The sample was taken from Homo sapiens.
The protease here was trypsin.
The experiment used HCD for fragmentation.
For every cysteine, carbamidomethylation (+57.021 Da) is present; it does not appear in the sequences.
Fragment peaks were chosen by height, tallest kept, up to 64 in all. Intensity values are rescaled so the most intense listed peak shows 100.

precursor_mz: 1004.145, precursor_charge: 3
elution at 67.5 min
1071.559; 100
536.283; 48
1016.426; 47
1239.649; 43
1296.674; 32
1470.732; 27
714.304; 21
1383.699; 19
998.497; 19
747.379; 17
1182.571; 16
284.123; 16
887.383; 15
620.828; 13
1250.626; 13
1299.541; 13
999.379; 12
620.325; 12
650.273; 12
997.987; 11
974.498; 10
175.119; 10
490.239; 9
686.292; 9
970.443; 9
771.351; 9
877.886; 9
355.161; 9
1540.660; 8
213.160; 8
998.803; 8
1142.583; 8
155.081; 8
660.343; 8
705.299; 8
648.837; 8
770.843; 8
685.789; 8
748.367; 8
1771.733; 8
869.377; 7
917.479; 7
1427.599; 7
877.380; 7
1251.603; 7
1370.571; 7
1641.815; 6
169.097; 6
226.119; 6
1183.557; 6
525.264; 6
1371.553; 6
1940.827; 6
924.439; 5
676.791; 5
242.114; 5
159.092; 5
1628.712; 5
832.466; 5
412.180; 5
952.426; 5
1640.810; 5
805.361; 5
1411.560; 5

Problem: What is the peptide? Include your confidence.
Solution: QQRETEDEPGEAGLSSGPAPGGLSGLWER (high)

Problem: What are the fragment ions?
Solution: 1071.56 [y10+]; 536.28 [y10++]; 1016.43 [b8+]; 1239.65 [y12+]; 1296.67 [y13+]; 1470.73 [y15+]; 714.30 [b13++]; 1383.70 [y14+]; 747.38 [y6+]; 284.12 [int. EPG]; 887.38 [b7+]; 620.83 [y12++ M+1]; 1299.54 [b11+]; 620.33 [y12++]; 650.27 [b11++]; 997.99 [y21++]; 974.50 [y9+]; 175.12 [y1+]; 490.24 [y3+]; 686.29 [b12++ M+1]; 970.44 [b19++]; 771.35 [b14++ M+1]; 877.89 [b17-NH3++]; 355.16 [int. PGEA]; 1540.66 [b14+]; 1142.58 [y11+]; 155.08 [int. PG]; 660.34 [y5+]; 705.30 [b13-H2O++]; 648.84 [y13++]; 770.84 [b14++]; 685.79 [b12++]; 869.38 [b7-H2O+]; 917.48 [y8+]; 1427.60 [b13+]; 877.38 [b17-H2O++]; 1370.57 [b12+]; 1641.82 [y17+ M+1]; 169.10 [int. PA]; 226.12 [int. GPA]; 525.26 [int. PGEAGL]; 676.79 [b12-H2O++]; 242.11 [int. SGP]; 159.09 [imm. W]; 412.18 [int. PGEAG]; 1640.81 [y17+]; 805.36 [b15-H2O++]

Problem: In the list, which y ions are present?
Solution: y1, y3, y5, y6, y8, y9, y10, y11, y12, y13, y14, y15, y17 and y21.